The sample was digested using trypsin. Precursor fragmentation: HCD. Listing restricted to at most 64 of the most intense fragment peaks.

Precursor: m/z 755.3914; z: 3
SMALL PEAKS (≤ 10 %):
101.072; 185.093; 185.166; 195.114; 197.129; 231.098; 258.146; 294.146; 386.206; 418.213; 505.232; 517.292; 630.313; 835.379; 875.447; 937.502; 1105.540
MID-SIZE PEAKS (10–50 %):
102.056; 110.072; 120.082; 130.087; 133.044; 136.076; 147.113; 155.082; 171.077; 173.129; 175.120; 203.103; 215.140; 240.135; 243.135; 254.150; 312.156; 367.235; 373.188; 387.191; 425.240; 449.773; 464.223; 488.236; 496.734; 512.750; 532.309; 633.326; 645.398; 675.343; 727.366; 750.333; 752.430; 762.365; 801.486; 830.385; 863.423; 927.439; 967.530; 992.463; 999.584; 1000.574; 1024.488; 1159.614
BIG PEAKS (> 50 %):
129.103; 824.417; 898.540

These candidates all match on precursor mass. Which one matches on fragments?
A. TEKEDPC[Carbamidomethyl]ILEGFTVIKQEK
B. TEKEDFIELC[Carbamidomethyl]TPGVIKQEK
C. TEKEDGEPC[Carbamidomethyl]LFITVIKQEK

The answer is TEKEDFIELC[Carbamidomethyl]TPGVIKQEK, option B.

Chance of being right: 99%
Marked peaks:
101.072,imm. Q
102.056,imm. E
120.082,imm. F
129.103,y1-H2O
130.087,y1-NH3
133.044,imm. C(cam)
147.113,y1
203.103,a2
231.098,b2
254.150,internal-PGV
258.146,y2-H2O
367.235,internal-PGVI
386.206,y3-H2O
387.191,y3-NH3
449.773,y8++
488.236,b4
496.734,b8++
505.232,internal-EDFI
532.309,y4
645.398,y5
750.333,b6
801.486,y7
863.423,b7
898.540,y8
992.463,b8
999.584,y9
1105.540,b9
1159.614,y10